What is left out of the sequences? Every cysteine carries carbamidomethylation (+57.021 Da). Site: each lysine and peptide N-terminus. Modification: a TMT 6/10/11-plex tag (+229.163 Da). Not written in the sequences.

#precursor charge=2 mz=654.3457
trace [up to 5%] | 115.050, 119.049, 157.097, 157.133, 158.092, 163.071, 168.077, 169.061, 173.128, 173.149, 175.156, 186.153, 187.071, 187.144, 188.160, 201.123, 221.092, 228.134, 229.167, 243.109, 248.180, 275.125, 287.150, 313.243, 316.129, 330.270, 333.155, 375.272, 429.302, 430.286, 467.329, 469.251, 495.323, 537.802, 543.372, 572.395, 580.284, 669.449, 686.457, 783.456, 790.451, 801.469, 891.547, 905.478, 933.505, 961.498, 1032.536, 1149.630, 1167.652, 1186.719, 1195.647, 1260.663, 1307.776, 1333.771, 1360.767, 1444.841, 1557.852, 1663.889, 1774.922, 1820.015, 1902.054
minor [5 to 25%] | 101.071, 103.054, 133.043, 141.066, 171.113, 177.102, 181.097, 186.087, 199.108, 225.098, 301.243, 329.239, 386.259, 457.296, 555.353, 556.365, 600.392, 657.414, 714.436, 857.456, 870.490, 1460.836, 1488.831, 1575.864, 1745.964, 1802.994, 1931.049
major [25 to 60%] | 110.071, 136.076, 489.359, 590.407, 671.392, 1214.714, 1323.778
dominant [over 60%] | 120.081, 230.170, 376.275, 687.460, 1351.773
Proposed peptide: ISIGGGSCAISG
ID confidence: 0.90
Also possible: -
Modified residues: only the fixed ones | Theoretical neutral mass: 1306.6754 Da | Intensity explained: 13% | Bonds covered: 9 of 11 | Termini: one end was not made by the enzyme
Annotation: 133.043 = immonium C(cam); 163.071 = y2; 230.170 = whole tag; 430.286 = b2; 543.372 = b3; 572.395 = a4; 600.392 = b4; 657.414 = b5; 714.436 = b6; 783.456 = b7-H2O; 801.469 = b7; 933.505 = a8; 961.498 = b8; 1032.536 = b9

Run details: The biological source of the sample is Homo sapiens. Experimental condition: material: esophageal biopsy; multiplexed: Barrett's esophagus, paired adjacent normal and non-Barrett's control biopsies. Digestion: trypsin. Which instrument? Q Exactive HF-X. Charge deconvolution was applied to those fragments whose charge was readable.